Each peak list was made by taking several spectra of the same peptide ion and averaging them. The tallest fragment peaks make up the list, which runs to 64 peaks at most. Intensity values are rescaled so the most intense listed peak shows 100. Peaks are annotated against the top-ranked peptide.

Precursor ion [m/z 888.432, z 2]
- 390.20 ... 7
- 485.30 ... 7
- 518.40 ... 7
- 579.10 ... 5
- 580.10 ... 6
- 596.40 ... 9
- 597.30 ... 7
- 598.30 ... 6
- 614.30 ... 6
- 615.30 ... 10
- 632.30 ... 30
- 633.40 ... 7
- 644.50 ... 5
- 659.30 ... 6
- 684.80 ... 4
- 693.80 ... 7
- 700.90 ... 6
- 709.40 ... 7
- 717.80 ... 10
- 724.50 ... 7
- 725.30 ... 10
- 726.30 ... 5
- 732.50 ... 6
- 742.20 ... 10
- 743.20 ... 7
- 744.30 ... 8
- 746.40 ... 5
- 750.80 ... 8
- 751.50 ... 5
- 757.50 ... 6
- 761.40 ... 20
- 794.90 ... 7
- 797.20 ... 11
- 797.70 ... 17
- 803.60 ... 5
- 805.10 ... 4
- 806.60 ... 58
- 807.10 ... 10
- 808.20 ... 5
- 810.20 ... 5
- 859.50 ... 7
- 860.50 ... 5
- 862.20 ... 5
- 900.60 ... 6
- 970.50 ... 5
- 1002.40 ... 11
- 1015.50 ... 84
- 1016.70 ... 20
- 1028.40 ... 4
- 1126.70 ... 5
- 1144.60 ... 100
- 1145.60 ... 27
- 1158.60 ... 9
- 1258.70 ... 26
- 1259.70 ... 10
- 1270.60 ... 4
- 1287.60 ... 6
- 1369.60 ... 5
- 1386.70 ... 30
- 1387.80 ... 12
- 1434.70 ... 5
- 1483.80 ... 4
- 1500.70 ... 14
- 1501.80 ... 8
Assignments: 390.20 (y3 +NQE), 632.30 (y5 +NQ), 761.40 (y6 +E), 1002.40 (y8 +LQ), 1158.60 (y9 +R), 1287.60 (y10 +E), 644.50 (y10(2+)), 1434.70 (y11 +F), 717.80 (y11(2+)), 1015.50 (b8), 1144.60 (b9 +E), 1258.70 (b10 +N), 1386.70 (b11 +Q), 1500.70 (b12 +N), 750.80 (b12(2+)), 614.30 (y5-H2O), 615.30 (y5-NH3), 744.30 (y6-NH3), 1270.60 (y10-NH3), 757.50 (b6-NH3), 1126.70 (b9-H2O), 1369.60 (b11-NH3), 1483.80 (b12-NH3), 746.40 (a6), 859.50 (a7), 633.40 (y5 M+1), 1145.60 (b9 M+1), 1259.70 (b10 M+1), 1387.80 (b11 M+1), 1501.80 (b12 M+1)
Sequence: DLIFERLQENQNQE (firm)
PTMs: none; Bonds covered: 9 of 13

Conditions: Taxonomy: Schizosaccharomyces pombe. Fragmentation technique: CID. Fragments were measured at unit resolution, so match them within 0.5 m/z.